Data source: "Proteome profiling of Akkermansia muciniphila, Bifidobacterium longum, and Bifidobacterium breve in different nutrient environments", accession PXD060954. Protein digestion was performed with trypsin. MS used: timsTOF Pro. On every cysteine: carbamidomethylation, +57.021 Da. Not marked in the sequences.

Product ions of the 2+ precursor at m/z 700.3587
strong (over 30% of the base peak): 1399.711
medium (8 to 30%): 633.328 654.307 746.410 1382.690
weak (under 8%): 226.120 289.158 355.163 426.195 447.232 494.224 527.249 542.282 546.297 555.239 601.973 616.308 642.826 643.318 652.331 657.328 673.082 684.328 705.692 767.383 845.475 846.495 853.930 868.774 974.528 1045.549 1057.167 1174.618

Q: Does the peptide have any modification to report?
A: No, none.

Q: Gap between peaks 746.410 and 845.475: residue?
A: The residue mass of valine (V) is 99.068, which matches the gap of 99.065.

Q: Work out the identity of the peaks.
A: 226.120 [b2], 289.158 [y3], 355.163 [b3], 426.195 [b4], 447.232 [y5], 546.297 [y6], 555.239 [b5], 616.308 [y7-17], 633.328 [y7], 642.826 [y13-18^2], 643.318 [y13-17^2], 654.307 [b6], 746.410 [y8], 767.383 [b7], 845.475 [y9], 974.528 [y10], 1045.549 [y11], 1174.618 [y12], 1399.711 [precursor]

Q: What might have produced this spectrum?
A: PQEAEVISVGTGGR
Est. probability: 99%

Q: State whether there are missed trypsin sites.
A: Missed sites: 0.

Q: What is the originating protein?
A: Co-chaperonin GroES (groES, B2UKV7), residues 36 to 49.